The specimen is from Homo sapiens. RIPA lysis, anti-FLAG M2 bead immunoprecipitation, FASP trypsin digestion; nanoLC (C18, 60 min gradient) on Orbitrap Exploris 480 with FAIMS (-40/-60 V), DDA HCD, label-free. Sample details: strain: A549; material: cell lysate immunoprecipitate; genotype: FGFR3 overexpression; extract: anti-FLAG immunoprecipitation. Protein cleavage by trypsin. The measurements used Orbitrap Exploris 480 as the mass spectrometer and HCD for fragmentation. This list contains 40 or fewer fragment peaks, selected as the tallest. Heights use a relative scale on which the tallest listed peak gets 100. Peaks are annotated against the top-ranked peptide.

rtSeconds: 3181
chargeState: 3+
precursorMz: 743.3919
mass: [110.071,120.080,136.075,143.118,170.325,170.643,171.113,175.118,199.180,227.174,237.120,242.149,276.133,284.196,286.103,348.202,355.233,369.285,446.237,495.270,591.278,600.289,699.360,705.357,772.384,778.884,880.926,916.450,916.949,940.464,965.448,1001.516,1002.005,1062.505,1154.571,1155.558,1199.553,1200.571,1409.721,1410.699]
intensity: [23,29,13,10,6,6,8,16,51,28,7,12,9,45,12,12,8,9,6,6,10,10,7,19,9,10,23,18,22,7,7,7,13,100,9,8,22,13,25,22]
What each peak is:
175.12,y1 +R
965.45,y8
1062.51,y9 +P
1199.55,y10 +H
600.29,y10++
1409.72,y12 +PL
705.36,y12++
778.88,y13++ +F
880.93,y15++ +GF
916.45,y16++ +A
1001.52,y18++ +GL
227.17,b2 +LL
284.20,b3 +G
591.28,y10-H2O++
199.18,a2
143.12,int LG-CO
171.11,int LG
242.15,int GLA
276.13,int AGF
348.20,int PLH
355.23,int LGLA
495.27,int FPLH
110.07,imm. H
120.08,imm. F
916.95,y16++ M+1
Shortlist:
  LLGLAGFFPLHPMMITNAER: 99%
Molecular formula: C103H162N26O25S2
Monoisotopic mass: 2227.1646 Da
Bonds covered: 10 of 19
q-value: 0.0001
Source protein: Small ribosomal subunit protein bS16m (MRPS16, Q9Y3D3)
Position in protein: 90-109
Taxon: Homo sapiens
Neutral mass: 2227.154 Da